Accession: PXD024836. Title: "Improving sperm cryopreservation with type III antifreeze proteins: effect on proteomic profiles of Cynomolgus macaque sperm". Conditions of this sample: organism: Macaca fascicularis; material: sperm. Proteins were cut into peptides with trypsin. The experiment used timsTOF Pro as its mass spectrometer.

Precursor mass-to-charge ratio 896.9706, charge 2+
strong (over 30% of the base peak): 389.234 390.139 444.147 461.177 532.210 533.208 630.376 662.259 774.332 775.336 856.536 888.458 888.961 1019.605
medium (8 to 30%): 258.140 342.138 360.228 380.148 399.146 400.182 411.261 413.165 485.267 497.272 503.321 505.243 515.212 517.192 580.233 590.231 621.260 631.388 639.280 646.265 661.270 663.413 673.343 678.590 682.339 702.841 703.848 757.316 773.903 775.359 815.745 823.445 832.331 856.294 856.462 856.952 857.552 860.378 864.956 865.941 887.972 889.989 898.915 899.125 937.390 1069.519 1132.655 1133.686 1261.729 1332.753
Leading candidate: M(ox)NQAAELYLIQIIEK
Certainty: secure, 99%
Runners-up: none
Elemental formula: C80H133N19O25S
Explained intensity: 45%
Precursor neutral mass: 1791.927 Da
Residues whose order the peaks leave open: N2-Q3, Q11-I12, I13-K15
Fragment ions: 389.234 [y3] | 630.376 [y5] | 856.536 [y7] | 1019.605 [y8] | 1261.729 [y10] | 1332.753 [y11] | 823.445 [y14++] | 390.139 [b3] | 461.177 [b4] | 532.210 [b5] | 661.270 [b6] | 774.332 [b7] | 937.390 [b8] | 258.140 [y2-H2O] | 444.147 [b4-NH3] | 757.316 [b7-NH3] | 887.972 [precursor-H2O++] | 888.458 [precursor-NH3++] | 888.961 [precursor-NH3++ isotope]